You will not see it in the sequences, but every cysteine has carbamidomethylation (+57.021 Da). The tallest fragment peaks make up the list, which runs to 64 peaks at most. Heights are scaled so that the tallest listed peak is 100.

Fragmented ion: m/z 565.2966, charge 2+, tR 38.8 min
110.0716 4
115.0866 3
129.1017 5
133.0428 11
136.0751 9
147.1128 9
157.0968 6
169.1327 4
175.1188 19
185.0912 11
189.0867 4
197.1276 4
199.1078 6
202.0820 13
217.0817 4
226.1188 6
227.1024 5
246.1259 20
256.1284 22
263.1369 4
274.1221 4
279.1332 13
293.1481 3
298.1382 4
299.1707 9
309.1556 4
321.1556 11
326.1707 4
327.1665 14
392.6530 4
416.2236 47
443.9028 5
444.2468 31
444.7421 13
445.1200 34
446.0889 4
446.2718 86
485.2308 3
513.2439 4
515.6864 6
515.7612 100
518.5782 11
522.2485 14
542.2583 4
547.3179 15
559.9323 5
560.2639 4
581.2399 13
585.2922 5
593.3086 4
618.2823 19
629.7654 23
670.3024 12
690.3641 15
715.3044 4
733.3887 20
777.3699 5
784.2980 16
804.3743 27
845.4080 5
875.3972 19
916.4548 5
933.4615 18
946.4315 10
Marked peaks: y1 = 175.1188, y5 = 547.3179, y7 = 733.3887, y9 = 933.4615, y10 2+ = 515.7612, b2 = 197.1276, b3 = 326.1707, b7 = 670.3024, a2 = 169.1327, PEA internal = 298.1382
ID: VPEAGESLATR
Confidence: almost certain, 99%
Chemical formula: C47H80N14O18 | Calculated mass: 1128.5775 Da | Precursor mass error: +1.0 ppm | Share of listed intensity explained: 24% | Measured neutral mass: 1128.579 Da | Residues the ladder does not order: G5-E6, L8-T10

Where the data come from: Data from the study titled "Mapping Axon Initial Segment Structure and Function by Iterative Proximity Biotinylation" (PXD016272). The biological source of the sample is Rattus norvegicus. Recorded for this sample: strain: Sprague-Dawley; material: primary hippocampal neurons; extract: streptavidin pull-down of biotinylated proteins. The digestion used trypsin. Which fragmentation method? HCD.